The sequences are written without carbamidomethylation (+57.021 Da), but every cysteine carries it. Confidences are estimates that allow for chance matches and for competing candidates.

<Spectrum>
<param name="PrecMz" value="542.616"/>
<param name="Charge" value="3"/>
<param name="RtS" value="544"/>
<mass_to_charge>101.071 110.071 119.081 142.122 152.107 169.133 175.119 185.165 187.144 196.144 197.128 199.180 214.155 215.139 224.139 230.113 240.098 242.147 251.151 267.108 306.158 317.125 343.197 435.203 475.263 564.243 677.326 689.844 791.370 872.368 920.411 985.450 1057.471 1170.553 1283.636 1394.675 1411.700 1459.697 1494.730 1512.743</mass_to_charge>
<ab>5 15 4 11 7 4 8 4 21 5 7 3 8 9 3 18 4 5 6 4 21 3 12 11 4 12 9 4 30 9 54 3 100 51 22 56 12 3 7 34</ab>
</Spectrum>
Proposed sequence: LTQILHENLEEMR [very strong]
Chemical formula: C69H116N20O23S
Explained intensity: 88%
Explained peaks: imm(Q) at 101.071, imm(H) at 110.071, y1 at 175.119, a2 at 187.144, b2-H2O at 197.128, int. QI-CO at 214.155, b2 at 215.139, int. TQ at 230.113, int. QI at 242.147, int. LH at 251.151, int. HE at 267.108, y2 at 306.158, b3 at 343.197, y3 at 435.203, y4 at 564.243, y5 at 677.326, y6 at 791.370, y7 at 920.411, y8 at 1057.471, y9 at 1170.553, y10 at 1283.636, y11-NH3 at 1394.675, y11 at 1411.700, y12-H2O at 1494.730, y12 at 1512.743

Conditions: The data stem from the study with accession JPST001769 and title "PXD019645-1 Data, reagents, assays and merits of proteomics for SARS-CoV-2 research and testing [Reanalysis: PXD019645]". Enzyme: trypsin. The mass spectrometer used for acquisition was Orbitrap Fusion Lumos.